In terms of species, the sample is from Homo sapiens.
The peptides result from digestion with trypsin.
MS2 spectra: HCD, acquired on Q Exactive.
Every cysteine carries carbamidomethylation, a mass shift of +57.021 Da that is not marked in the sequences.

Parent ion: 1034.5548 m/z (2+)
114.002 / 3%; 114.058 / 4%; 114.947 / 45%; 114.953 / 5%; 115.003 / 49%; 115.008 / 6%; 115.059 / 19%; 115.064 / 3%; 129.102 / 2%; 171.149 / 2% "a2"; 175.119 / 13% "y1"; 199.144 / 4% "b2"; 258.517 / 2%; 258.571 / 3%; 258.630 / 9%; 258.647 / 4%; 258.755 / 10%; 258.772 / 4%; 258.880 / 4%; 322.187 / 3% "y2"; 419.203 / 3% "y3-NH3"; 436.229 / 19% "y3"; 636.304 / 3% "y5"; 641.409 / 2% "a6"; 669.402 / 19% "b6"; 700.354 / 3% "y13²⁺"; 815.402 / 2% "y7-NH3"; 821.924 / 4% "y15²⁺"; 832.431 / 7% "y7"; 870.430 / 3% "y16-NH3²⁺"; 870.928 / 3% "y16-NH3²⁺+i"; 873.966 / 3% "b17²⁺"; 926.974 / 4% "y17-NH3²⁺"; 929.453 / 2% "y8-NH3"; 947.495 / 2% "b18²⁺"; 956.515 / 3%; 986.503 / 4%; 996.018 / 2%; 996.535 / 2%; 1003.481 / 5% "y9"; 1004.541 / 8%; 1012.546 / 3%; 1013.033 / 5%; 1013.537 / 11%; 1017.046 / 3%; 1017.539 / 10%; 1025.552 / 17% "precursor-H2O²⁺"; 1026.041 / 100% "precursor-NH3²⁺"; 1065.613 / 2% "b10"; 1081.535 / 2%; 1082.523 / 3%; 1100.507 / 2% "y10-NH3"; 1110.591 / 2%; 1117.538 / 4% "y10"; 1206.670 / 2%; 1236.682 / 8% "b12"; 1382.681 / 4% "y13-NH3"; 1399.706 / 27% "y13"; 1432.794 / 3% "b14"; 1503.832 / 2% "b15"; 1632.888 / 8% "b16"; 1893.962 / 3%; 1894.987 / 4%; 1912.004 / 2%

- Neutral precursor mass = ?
  Take the m/z, subtract 1.00728, multiply what remains by 2, and you get 2067.095 Da.

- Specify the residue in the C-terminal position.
  Arginine, R.

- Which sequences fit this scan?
  VVLNSRPGKNGNPVAENFR (confident)

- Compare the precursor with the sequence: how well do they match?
  That is an error of -1.1 ppm, since the calculated m/z is 1034.5560.

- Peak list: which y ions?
  y1, y2, y3, y5, y7, y9, y10, y13 and y15.